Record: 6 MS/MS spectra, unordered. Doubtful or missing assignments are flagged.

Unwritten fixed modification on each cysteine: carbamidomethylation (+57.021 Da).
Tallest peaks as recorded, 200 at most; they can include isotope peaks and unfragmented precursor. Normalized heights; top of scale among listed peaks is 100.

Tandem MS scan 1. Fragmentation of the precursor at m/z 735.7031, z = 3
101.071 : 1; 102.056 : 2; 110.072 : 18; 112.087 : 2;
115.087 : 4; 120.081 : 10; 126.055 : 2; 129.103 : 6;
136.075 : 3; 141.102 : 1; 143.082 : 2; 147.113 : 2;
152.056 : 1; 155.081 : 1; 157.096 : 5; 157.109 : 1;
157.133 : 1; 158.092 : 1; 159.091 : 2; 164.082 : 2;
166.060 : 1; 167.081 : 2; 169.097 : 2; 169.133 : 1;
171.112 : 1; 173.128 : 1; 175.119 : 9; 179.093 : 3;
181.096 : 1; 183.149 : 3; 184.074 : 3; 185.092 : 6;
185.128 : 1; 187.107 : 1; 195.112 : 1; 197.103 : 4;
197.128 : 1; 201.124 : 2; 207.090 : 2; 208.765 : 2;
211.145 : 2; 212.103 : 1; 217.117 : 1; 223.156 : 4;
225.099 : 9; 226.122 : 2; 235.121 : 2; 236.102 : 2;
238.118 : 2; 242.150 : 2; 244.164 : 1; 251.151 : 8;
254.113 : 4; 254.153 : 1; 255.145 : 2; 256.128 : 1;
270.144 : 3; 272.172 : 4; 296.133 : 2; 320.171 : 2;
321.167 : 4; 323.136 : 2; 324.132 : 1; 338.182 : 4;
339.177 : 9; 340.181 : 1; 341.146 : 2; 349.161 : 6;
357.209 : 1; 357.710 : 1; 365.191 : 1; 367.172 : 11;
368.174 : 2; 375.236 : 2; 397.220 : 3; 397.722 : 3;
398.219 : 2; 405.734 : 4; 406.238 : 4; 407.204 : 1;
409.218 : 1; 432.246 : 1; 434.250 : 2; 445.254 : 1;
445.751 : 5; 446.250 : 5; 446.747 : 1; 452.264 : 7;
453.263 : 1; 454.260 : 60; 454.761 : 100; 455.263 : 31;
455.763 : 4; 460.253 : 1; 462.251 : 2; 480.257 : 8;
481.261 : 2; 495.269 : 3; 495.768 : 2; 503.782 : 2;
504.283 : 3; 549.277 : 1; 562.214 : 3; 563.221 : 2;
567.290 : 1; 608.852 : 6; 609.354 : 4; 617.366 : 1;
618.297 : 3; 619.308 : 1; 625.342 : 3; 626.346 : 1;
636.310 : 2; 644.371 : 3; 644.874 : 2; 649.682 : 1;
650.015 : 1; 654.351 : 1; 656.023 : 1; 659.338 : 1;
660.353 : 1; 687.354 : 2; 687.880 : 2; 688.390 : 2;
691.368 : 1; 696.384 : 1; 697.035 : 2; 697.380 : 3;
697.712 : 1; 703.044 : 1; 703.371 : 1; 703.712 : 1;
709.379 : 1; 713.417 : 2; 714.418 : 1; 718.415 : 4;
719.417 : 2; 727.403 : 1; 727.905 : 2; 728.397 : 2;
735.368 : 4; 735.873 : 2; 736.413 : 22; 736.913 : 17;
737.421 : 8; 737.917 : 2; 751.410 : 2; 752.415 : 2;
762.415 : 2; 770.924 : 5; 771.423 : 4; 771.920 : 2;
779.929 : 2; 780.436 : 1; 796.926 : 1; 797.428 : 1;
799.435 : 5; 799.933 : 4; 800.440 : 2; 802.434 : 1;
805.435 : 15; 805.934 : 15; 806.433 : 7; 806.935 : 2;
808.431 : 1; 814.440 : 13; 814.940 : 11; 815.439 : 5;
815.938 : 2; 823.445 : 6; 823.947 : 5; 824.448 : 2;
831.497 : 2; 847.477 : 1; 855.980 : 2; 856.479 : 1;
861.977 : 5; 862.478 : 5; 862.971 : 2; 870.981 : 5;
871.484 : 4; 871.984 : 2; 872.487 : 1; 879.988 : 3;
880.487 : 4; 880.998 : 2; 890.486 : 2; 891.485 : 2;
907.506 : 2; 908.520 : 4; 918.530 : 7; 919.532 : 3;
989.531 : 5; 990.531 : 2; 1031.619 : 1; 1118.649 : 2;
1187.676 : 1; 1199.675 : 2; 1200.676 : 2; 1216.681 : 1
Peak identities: y1 (175.12); y2 (272.17); y5 (625.34); y8++ (503.78); y10++ (608.85); y11++ (644.37); y12++ (687.88); y17+++ (659.34); b2 (143.08); b4 (367.17); b5 (480.26); b6 (567.29); y1-H2O (157.11); y1-NH3 (158.09); y2-NH3 (255.15); y8-NH3 (989.53); y8-NH3++ (495.27); y10-NH3 (1199.68); y13-H2O++ (727.40); y13-NH3++ (727.91); y14-H3PO4++ (770.92); y15-H3PO4++ (814.44); y16-H3PO4++ (870.98); b3-H2O (212.10); b4-H2O (349.16); b5-H2O (462.25); b6-H2O (549.28); b7-H3PO4 (636.31); a2 (115.09); a4 (339.18); a5 (452.26); precursor-H3PO4+++ (703.04); internal PSA-H2O (238.12); internal PSA (256.13); internal ASH (296.13); internal SHL-H2O (320.17); internal SHL (338.18); internal ASHL (409.22); imm. Q (101.07); imm. H (110.07); imm. R-NH3 (112.09); a4 isotope (340.18); b4 isotope (368.17); a5 isotope (453.26); b5 isotope (481.26); y8-NH3++ isotope (495.77); y10++ isotope (609.35); y5 isotope (626.35); y11++ isotope (644.87); y12++ isotope (688.39); precursor-H3PO4+++ isotope (703.37); precursor-H3PO4+++ 2nd isotope (703.71); y13-NH3++ isotope (728.40); y14-H3PO4++ isotope (771.42); y14-H3PO4++ 2nd isotope (771.92); y15-H3PO4++ isotope (814.94); y15-H3PO4++ 2nd isotope (815.44); y15-H3PO4++ 3rd isotope (815.94); y16-H3PO4++ isotope (871.48); y16-H3PO4++ 2nd isotope (871.98); y16-H3PO4++ 3rd isotope (872.49); y8-NH3 isotope (990.53); y10-NH3 isotope (1200.68)
Possible sequences: {"AASHLSS(+79.97)PSAPLPQRPQQPR": 0.65, "AASHLS(+79.97)SPSAPLPQRPQQPR": 0.25, "AASHLSSPS(+79.97)APLPQRPQQPR": 0.05}
The fragments leave the site open.

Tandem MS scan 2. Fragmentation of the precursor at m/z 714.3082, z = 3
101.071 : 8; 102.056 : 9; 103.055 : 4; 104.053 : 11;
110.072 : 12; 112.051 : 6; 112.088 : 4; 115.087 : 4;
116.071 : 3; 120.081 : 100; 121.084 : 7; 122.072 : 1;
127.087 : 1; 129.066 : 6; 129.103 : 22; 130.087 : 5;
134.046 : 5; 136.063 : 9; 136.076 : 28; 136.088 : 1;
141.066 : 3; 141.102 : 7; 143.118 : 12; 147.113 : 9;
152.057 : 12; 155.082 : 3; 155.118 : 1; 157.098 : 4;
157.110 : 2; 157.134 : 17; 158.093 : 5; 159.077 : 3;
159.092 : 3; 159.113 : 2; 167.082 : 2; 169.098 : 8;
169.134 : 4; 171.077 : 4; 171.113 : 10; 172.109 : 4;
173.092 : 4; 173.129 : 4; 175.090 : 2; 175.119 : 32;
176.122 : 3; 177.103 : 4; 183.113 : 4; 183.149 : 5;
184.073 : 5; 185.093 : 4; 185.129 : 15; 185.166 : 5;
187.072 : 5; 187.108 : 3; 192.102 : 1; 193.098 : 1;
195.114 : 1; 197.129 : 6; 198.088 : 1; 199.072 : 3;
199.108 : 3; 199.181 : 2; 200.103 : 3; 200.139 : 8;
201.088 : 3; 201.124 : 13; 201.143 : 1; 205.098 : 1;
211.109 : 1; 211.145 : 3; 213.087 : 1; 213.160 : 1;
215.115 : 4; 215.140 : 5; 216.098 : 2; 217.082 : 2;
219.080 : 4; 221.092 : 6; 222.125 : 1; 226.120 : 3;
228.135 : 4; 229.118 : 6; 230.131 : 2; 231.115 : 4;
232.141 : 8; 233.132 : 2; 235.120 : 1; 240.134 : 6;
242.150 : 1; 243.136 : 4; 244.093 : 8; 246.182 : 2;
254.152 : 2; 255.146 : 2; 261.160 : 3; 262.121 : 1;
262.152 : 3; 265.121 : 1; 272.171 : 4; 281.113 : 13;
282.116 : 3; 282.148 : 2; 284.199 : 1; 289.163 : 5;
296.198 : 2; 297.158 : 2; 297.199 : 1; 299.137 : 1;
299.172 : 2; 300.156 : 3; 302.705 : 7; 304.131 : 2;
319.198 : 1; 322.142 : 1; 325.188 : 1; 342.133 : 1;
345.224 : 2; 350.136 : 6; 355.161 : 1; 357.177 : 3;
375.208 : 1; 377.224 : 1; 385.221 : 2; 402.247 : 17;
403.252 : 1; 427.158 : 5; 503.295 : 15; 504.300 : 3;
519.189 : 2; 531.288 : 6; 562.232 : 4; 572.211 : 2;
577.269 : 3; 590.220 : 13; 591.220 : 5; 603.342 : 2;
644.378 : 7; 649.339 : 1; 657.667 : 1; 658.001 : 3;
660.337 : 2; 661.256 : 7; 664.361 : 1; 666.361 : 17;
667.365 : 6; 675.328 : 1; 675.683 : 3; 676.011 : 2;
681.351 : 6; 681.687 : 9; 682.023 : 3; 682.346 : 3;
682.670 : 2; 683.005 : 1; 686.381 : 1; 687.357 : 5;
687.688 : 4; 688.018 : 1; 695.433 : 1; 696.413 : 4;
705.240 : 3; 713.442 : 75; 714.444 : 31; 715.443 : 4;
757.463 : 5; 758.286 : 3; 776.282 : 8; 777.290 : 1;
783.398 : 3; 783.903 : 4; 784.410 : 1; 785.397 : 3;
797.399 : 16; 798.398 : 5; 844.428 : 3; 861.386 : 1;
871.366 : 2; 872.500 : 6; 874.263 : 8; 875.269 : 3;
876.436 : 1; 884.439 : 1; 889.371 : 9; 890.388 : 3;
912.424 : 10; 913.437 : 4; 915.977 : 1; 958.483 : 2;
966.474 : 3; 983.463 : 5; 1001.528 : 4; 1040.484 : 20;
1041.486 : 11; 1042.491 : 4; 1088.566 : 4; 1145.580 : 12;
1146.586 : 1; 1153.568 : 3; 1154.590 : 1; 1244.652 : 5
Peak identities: -
Possible sequences: none found

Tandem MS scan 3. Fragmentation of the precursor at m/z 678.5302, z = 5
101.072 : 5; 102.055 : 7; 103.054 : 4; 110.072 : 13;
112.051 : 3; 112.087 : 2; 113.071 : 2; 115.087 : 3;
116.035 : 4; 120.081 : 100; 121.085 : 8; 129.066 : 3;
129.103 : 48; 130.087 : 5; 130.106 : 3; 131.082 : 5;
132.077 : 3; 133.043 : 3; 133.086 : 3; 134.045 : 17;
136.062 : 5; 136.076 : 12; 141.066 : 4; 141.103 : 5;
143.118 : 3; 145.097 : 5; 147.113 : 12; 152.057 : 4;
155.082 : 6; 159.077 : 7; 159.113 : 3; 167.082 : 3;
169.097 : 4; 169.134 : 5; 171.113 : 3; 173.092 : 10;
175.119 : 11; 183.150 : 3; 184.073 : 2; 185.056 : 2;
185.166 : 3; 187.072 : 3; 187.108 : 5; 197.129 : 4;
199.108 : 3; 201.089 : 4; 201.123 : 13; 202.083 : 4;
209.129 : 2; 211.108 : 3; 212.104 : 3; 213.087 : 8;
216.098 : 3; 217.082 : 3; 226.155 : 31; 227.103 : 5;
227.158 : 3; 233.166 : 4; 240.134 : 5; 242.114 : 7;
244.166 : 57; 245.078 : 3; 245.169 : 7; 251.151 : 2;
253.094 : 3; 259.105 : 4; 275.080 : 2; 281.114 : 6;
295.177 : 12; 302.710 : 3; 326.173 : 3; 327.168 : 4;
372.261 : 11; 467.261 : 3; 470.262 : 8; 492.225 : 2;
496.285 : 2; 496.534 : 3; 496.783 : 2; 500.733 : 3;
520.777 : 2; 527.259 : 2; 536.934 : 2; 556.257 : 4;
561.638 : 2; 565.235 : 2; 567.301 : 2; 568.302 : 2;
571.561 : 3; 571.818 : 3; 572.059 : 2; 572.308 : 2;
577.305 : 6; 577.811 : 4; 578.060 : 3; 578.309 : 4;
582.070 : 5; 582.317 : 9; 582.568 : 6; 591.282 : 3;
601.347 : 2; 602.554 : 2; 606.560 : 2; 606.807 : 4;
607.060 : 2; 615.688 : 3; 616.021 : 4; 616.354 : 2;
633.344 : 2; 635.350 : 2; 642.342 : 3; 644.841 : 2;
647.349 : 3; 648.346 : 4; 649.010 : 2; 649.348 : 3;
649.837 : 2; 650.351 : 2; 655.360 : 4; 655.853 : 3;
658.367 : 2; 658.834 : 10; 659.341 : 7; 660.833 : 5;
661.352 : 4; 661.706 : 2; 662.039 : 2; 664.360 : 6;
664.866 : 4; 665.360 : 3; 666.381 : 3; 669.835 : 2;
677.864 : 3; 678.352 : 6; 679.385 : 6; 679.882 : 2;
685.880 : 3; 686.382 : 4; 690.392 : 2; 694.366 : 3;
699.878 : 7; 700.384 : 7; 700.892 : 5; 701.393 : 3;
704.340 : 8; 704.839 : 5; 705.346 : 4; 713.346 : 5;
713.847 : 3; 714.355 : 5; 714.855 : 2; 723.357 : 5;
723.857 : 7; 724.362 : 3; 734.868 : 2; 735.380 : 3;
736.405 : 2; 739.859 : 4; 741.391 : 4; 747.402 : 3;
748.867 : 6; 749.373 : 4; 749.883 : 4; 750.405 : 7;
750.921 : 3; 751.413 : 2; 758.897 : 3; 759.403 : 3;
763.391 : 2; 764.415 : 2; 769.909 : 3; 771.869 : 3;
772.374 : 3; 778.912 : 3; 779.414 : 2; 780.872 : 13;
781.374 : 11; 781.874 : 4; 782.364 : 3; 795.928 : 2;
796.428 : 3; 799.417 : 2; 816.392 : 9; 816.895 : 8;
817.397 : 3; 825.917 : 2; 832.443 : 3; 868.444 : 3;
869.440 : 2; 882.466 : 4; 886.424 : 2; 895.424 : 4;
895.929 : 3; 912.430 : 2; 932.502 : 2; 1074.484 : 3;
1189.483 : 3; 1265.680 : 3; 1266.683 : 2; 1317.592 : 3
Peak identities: -
Possible sequences: unidentified

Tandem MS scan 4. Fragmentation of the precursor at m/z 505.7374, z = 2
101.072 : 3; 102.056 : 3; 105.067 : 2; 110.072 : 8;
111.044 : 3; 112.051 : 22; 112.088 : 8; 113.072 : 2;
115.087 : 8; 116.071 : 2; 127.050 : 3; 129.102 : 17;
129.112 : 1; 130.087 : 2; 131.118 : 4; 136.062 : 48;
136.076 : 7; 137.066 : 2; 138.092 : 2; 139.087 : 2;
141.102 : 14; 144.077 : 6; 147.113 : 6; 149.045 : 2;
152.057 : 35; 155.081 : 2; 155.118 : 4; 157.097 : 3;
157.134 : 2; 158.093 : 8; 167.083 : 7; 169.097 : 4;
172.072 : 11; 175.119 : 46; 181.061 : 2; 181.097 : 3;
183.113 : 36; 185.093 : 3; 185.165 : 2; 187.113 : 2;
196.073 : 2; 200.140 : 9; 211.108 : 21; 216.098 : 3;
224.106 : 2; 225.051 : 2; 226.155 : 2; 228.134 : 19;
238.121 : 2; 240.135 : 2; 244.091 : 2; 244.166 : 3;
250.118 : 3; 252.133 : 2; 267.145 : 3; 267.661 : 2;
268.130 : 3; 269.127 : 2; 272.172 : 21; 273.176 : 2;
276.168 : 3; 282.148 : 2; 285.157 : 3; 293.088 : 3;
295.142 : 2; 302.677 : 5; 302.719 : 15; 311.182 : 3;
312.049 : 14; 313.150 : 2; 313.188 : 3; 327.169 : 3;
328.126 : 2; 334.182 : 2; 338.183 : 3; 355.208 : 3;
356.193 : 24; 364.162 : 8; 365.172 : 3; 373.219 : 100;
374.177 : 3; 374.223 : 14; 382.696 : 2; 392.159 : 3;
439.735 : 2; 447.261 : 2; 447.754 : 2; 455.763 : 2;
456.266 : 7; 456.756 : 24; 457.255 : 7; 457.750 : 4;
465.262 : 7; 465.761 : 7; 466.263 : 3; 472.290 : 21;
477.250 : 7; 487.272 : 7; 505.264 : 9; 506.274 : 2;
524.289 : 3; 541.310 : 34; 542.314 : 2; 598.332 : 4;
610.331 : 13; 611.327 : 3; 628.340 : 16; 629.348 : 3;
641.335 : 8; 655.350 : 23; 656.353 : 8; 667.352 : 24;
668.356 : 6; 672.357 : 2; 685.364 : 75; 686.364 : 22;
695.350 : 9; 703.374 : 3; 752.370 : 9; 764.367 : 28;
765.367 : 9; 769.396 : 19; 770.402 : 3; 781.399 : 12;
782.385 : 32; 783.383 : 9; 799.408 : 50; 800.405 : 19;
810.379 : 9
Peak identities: y1 (175.12); y2 (276.17); y3 (373.22); y4 (472.29); b2 (228.13); b3 (285.16); y1-NH3 (158.09); y3-H2O (355.21); y3-NH3 (356.19); y5-H3PO4 (541.31); y6-H3PO4 (628.34); y7-H3PO4 (685.36); y8-H3PO4 (799.41); b2-NH3 (211.11); b3-H2O (267.15); b3-NH3 (268.13); a2 (200.14); precursor-H3PO4++ (456.76); internal NG-CO (144.08); internal NG (172.07); imm. R-NH3 (112.09); imm. R (129.11); y3 isotope (374.22); precursor-H3PO4++ isotope (457.26); precursor-H3PO4++ 2nd isotope (457.75); y5-H3PO4 isotope (542.31); y6-H3PO4 isotope (629.35); y7-H3PO4 isotope (686.36); y8-H3PO4 isotope (800.41)
Possible sequences: {"INGSS(+79.97)VPTR": 0.65, "INGS(+79.97)SVPTR": 0.35}
The fragments leave the site open.

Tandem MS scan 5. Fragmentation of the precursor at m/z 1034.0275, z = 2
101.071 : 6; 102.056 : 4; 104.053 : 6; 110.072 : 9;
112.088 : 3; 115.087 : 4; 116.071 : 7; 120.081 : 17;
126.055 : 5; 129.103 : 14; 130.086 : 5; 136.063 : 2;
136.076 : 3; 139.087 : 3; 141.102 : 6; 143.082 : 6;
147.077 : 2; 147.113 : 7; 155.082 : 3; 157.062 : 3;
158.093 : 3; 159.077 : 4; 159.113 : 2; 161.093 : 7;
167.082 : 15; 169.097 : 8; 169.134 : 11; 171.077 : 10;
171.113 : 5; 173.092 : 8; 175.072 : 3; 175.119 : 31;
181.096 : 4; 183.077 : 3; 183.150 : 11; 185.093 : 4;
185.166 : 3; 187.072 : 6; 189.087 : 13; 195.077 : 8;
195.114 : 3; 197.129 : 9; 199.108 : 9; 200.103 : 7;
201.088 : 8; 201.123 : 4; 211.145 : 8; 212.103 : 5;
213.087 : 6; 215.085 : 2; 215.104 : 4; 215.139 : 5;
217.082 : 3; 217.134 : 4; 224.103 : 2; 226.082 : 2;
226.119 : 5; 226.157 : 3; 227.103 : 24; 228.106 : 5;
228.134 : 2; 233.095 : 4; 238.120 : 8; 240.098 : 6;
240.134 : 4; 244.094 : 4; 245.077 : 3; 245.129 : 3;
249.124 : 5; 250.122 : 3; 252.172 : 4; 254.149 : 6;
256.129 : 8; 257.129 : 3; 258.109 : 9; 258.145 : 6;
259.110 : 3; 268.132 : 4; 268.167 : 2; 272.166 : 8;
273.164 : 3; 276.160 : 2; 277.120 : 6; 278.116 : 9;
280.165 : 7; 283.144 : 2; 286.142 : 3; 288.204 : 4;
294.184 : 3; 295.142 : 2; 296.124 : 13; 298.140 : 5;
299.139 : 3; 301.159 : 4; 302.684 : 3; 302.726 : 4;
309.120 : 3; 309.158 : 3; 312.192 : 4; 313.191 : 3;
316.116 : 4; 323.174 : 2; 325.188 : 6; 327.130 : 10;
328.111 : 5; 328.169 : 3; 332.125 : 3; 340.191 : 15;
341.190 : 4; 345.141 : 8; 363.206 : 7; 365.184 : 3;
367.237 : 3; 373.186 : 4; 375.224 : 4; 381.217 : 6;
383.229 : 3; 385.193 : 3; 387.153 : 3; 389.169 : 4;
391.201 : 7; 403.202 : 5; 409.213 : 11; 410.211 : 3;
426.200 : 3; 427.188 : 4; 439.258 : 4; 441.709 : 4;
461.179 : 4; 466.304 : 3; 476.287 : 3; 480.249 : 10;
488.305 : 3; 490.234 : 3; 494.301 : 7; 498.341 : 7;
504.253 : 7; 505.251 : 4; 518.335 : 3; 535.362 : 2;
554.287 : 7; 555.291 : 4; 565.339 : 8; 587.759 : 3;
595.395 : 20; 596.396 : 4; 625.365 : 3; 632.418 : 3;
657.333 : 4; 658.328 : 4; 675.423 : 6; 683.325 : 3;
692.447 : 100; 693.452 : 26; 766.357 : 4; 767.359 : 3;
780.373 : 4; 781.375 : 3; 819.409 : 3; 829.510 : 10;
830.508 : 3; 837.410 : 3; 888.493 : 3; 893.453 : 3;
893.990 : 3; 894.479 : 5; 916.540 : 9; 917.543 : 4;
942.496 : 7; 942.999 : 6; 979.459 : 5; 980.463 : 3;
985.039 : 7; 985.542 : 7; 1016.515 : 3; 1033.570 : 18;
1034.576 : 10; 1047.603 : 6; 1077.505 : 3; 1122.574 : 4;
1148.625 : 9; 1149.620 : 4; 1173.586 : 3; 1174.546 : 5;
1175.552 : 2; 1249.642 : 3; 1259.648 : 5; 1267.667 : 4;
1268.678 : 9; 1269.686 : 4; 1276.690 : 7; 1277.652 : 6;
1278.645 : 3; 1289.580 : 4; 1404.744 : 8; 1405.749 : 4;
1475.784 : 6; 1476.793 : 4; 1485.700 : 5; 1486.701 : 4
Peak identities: y1 (175.12); y2 (288.20); y4 (498.34); y5 (595.40); y6 (692.45); y7 (829.51); y8 (916.54); y10 (1148.63); y11 (1276.69); y12 (1404.74); y13 (1475.78); y16++ (893.99); y1-NH3 (158.09); y6-NH3 (675.42); y11-NH3 (1259.65); b3-H3PO4 (280.17); b4-H3PO4 (381.22); b4-H2O (461.18); b5-H3PO4 (494.30); b6-H3PO4 (565.34); precursor-H3PO4++ (985.04); internal PTL-H2O (294.18); internal PTL (312.19); internal LAQ (313.19); internal PTLA (383.23); internal PPPLL (518.34); imm. Q (101.07); imm. M (104.05); imm. H (110.07); imm. R-NH3 (112.09); y5 isotope (596.40); y6 isotope (693.45); y7 isotope (830.51); y16++ isotope (894.48); y8 isotope (917.54); precursor-H3PO4++ isotope (985.54); y10 isotope (1149.62); y12 isotope (1405.75); y13 isotope (1476.79)
Possible sequences: {"IS(+79.97)PTLAQQTMSHPPPLLR": 0.55, "ISPT(+79.97)LAQQTMSHPPPLLR": 0.40}
The fragments leave the site open.

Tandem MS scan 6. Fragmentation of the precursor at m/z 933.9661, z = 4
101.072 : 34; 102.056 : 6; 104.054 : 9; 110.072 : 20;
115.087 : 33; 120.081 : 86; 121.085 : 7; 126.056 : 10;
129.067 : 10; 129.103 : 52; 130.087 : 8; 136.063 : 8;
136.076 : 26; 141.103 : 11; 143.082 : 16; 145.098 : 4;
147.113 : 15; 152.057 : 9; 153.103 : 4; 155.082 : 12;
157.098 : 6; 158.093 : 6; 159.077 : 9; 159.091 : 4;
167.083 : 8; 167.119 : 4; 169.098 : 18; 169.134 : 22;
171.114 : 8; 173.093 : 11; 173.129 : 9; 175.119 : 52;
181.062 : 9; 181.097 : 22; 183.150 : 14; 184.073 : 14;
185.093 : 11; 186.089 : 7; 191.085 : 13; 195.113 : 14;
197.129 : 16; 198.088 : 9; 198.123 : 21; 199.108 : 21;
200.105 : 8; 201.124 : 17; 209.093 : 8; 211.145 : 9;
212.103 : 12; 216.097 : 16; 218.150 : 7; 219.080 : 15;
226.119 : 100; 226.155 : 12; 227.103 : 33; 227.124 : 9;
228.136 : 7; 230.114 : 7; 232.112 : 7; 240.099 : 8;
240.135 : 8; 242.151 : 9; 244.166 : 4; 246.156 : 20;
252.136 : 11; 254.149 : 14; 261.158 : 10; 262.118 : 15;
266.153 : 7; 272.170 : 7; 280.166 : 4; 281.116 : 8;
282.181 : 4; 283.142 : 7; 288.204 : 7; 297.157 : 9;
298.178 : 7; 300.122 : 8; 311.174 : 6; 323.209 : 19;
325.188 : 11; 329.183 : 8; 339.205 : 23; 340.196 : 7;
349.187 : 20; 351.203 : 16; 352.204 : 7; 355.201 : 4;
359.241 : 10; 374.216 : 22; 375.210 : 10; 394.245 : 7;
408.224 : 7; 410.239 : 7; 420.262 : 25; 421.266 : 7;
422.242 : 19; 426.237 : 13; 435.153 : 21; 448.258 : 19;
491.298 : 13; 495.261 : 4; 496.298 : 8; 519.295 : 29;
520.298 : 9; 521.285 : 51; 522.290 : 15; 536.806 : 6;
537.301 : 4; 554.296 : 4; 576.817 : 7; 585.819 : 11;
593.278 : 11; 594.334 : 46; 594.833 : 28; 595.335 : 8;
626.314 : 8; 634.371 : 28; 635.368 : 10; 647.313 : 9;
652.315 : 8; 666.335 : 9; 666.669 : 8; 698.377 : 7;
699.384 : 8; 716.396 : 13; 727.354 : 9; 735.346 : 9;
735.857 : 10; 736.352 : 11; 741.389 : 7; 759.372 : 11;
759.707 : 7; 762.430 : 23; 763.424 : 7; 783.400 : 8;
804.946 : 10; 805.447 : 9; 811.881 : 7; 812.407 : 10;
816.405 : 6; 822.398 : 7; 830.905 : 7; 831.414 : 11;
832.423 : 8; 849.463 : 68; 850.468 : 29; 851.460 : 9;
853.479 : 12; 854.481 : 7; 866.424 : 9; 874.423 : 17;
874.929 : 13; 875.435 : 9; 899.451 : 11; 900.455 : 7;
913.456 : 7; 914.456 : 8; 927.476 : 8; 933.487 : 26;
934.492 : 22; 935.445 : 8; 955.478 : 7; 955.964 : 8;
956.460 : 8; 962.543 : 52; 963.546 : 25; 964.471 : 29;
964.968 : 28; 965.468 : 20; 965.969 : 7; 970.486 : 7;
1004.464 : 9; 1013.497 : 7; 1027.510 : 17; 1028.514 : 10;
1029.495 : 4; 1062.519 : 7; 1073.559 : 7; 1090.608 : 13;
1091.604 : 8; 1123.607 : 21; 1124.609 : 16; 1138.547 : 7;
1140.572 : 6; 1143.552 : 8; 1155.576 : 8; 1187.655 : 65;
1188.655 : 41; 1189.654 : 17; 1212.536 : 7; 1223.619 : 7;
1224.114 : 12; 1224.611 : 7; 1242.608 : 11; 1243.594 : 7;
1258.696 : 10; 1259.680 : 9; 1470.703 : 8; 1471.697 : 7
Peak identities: -
Possible sequences: none found

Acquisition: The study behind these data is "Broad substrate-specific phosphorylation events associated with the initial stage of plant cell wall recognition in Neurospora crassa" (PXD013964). Species sampled: Neurospora crassa. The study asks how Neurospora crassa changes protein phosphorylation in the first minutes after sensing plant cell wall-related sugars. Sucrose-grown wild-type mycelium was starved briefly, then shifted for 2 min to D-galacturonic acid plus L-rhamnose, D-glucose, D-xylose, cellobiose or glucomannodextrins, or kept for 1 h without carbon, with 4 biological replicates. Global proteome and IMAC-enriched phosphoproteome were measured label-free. Run on Q Exactive.